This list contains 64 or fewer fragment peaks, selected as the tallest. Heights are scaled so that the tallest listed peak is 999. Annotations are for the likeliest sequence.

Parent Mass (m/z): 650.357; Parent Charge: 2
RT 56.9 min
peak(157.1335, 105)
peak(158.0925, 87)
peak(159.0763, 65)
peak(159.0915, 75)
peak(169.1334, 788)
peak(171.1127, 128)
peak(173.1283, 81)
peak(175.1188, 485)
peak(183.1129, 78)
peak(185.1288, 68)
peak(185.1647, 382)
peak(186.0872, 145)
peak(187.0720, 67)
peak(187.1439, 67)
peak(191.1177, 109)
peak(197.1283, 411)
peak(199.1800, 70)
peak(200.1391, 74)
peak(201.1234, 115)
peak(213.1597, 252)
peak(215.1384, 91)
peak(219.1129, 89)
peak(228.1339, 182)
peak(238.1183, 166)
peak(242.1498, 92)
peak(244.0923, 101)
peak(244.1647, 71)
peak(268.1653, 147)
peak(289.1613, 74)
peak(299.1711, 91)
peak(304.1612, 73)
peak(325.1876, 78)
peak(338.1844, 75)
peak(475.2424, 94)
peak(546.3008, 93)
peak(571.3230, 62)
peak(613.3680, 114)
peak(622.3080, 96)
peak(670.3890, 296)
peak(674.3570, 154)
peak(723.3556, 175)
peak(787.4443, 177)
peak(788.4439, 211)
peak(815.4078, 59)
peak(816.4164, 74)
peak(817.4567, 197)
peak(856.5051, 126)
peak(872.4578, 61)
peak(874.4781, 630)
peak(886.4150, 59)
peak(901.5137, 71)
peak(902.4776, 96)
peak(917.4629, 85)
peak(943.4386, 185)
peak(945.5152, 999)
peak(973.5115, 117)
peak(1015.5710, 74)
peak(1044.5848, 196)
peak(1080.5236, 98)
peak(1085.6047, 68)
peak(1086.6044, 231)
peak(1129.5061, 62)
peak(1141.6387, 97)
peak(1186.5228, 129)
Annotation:
ion	m/z
y1	175.1188
y2	304.1612
y5	613.3680
y6	670.3890
y7	817.4567
y8	874.4781
y9	945.5152
y10	1044.5848
y11	1141.6387
y11++	571.3230
b2	159.0763
y1-NH3	158.0925
b3-H2O	238.1183
a3	228.1339
internal PVA	268.1653
internal PVAG	325.1876
Peptide candidates:
* GTPVAGFGPLVER, confident
Chemical formula: C59H94N16O17 | Monoisotopic mass: 1298.6983 Da | Explained intensity: 38% | Cleavages seen: 9 of 12 | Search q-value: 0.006 | Observed mass: 1298.699 Da | Order not shown by the fragments: G1-T2, P9-V11

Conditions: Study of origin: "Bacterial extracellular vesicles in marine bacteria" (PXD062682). Sample details: organism: marine metagenome; setting: surface seawater, about 6 m depth, South Pacific Ocean. The proteins were cleaved with trypsin. Instrument: Q Exactive HF; fragmentation: HCD.